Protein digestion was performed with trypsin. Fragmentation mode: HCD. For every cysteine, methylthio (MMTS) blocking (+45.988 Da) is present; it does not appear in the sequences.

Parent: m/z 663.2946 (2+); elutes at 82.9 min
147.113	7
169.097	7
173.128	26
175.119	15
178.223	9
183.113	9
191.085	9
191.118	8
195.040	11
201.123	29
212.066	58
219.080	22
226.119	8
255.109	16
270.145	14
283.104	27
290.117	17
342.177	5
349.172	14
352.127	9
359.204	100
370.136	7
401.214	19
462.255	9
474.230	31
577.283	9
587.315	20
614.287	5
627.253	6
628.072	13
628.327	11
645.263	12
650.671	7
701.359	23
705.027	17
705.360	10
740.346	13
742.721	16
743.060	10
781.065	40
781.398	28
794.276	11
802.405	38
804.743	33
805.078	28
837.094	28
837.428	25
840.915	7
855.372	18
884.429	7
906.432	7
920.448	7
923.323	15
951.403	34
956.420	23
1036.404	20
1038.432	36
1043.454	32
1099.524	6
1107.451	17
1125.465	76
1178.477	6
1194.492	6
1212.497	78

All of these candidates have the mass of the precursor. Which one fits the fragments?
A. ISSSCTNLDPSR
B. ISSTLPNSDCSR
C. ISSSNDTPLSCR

A, that is, ISSSCTNLDPSR. Match counts for b and y ions: 11 for A, 5 for B and 6 for C.

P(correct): 99%
Fragment annotation: 173.128 = a(2) | 175.119 = y(1) | 183.113 = b(2)-H2O | 201.123 = b(2) | 270.145 = b(3)-H2O | 342.177 = y(3)-NH3 | 359.204 = y(3) | 474.230 = y(4) | 587.315 = y(5) | 701.359 = y(6) | 802.405 = y(7) | 951.403 = y(8) | 1038.432 = y(9) | 1107.451 = y(10)-H2O | 1125.465 = y(10) | 1194.492 = y(11)-H2O | 1212.497 = y(11)